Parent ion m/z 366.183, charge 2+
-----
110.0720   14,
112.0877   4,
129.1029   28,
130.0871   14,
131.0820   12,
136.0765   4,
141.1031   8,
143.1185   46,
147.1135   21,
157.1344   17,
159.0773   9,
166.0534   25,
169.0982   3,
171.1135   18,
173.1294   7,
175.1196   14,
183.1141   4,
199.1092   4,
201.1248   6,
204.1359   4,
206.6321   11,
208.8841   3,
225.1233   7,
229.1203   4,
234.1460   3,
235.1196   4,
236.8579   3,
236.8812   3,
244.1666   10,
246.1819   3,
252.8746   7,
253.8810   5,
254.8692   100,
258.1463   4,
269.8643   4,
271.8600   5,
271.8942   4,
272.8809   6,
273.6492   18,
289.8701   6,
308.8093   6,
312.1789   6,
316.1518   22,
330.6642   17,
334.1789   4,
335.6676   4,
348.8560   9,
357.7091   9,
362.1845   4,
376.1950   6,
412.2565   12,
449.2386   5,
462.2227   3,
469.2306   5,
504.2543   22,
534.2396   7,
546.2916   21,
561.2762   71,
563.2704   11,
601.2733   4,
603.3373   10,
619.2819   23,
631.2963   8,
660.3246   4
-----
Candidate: APTEEGK
Match confidence: good, 90%
Close rivals: none in contention
Mods: none | Molecular formula: C30H50N8O13 | Monoisotopic mass: 730.3497 Da | Matched intensity: 18% | Bonds covered: 5 of 6 | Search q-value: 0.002
Ions assigned:
ion	m/z
y1-H2O	129.10
y1-NH3	130.09
a2	141.10
y1	147.11
b2	169.10
y2	204.14
y3-NH3	316.15
y6^2+	330.66
y4	462.22
y5	563.27
y6	660.32

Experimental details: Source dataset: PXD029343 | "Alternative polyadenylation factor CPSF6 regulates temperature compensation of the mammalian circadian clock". Organism of origin: Homo sapiens. Experimental condition: strain: U-2 OS; material: cells. The protease here was trypsin. Fragmentation: HCD; instrument: Q Exactive HF.